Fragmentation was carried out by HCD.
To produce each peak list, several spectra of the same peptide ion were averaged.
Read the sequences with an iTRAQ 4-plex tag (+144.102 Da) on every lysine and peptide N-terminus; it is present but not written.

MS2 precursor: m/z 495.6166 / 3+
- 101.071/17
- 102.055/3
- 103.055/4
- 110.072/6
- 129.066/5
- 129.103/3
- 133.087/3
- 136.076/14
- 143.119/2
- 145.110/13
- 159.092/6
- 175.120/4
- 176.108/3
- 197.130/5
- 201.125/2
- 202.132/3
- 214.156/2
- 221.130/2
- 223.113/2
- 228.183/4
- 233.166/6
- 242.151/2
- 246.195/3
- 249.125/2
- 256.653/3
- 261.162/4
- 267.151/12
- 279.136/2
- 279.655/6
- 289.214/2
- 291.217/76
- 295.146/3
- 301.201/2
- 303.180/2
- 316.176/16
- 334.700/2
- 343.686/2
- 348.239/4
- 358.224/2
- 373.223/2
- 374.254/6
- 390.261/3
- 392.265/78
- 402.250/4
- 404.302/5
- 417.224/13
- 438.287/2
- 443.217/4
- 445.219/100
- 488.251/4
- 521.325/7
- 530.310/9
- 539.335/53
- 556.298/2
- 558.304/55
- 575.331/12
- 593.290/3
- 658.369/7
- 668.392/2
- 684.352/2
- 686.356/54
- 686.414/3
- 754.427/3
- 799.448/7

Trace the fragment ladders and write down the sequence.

Since the precursor at m/z 495.6166 has charge 3+, its neutral mass is 1483.828 Da.

The y ladder begins at 19.018 (water plus a proton) and is read from the C-terminus:
y1 291.217: +272.199 = K(+144.10)
y2 392.265: +101.048 = T
y3 539.335: +147.070 = F
Subtracting the last y ion from MH+: 945.50 = a gap, not read here

b series read N-terminus first; origin at a proton (1.007):
b1 202.132: +201.125 = G with the terminal +144.10
b2 316.176: +114.044 = N
b3 445.219: +129.043 = E
b4 558.304: +113.085 = L/I
b6 799.448: +241.144 = possibly L/I + Q

b 799.448 plus y 539.335 differs from the neutral mass plus two protons by 147.06 = F

Combined: GNEL[241.144 Da]FFTK. These steps give only the mass of each gap. Leu and Ile weigh the same, so both are written L.

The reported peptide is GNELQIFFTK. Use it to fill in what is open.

241.144 Da is QI, whose residues add up to 241.143.
The whole peptide comes to 1483.828 Da, against 1483.828 measured.

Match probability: 0.99
Fragment assignments: 101.071 (imm. Q), 102.055 (imm. E), 145.110 (whole tag), 202.132 (b1), 214.156 (internal LQ-CO), 221.130 (internal FT-CO), 242.151 (internal LQ), 249.125 (internal FT), 261.162 (y3-H2O 2+), 267.151 (internal FF-CO), 291.217 (y1), 295.146 (internal FF), 316.176 (b2), 334.700 (y4-H2O 2+), 374.254 (y2-H2O), 392.265 (y2), 417.224 (a3), 445.219 (b3), 521.325 (y3-H2O), 530.310 (a4), 539.335 (y3), 558.304 (b4), 668.392 (y4-H2O), 799.448 (b6)